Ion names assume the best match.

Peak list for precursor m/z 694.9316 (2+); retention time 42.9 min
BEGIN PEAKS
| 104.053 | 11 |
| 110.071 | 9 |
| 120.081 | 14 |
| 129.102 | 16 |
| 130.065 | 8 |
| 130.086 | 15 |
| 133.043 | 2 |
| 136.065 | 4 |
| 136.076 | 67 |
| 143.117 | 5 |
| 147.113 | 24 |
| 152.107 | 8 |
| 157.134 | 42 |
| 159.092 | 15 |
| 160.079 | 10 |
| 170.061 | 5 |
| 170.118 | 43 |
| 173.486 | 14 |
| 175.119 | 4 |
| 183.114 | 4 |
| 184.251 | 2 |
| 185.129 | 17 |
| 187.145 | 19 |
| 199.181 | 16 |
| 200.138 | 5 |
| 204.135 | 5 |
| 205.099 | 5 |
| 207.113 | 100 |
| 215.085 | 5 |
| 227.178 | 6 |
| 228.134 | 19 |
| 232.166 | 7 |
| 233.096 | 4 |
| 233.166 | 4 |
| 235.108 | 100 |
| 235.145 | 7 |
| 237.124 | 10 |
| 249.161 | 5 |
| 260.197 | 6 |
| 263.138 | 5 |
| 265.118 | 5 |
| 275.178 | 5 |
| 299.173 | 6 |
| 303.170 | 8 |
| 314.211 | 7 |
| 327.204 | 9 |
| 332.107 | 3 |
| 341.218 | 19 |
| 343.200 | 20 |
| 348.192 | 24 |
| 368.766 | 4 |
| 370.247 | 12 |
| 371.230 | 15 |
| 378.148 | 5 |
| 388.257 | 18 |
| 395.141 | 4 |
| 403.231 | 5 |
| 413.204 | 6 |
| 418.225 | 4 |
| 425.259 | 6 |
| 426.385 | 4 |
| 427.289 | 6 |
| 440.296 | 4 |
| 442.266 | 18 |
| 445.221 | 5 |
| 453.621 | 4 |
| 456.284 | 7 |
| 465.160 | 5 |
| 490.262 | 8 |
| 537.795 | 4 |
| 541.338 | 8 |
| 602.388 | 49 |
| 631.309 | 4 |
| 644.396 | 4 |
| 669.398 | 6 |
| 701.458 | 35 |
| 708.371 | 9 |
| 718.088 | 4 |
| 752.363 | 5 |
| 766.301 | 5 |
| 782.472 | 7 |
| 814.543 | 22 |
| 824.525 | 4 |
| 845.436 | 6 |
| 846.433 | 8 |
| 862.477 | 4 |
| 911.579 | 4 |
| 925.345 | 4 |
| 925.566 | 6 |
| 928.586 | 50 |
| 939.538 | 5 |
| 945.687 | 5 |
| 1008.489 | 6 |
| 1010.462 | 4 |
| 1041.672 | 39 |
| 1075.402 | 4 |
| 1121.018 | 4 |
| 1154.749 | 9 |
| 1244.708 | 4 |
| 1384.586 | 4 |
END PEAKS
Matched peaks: 147.113 [y1 +K], 260.197 [y2 +I], 388.257 [y3 +Q], 602.388 [y4 +K(+86.04)], 701.458 [y5 +V], 814.543 [y6 +L], 928.586 [y7 +N], 1041.672 [y8 +L], 1154.749 [y9 +I], 235.108 [b2 +AY], 348.192 [b3 +I], 129.102 [y1-H2O], 130.086 [y1-NH3], 370.247 [y3-H2O], 371.230 [y3-NH3], 456.284 [y7-NH3(2+)], 207.113 [a2], 200.138 [int(LN-CO)], 228.134 [int(LN)], 314.211 [int(VK(+86.04))], 327.204 [int(NLV)], 341.218 [int(ILN)], 343.200 [int(K(+86.04)Q)], 442.266 [int(VK(+86.04)Q)], 541.338 [int(NLVK(+86.04))], 136.076 [immonium Y]
Sequence: AYILNLVK(+86.04)QIK [probable, 90%]
Modified residues: hydroxyisobutyrylation on K8
Chemical formula: C66H113N15O17
Theoretical neutral mass: 1387.8439 Da
Error: +3.4 ppm
Bonds covered: 9 of 10
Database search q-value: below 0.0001
Source protein: T-complex protein 1 subunit delta (Cct4, P80315)
Location: 281-291
Taxon: Mus musculus
Neutral mass: 1387.849 Da
Order not shown by the fragments: A1-Y2

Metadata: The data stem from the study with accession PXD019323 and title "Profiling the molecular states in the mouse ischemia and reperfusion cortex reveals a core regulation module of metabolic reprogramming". Species of origin: Mus musculus. The proteins had been digested by trypsin. Fragmentation: HCD; instrument: Q Exactive Plus.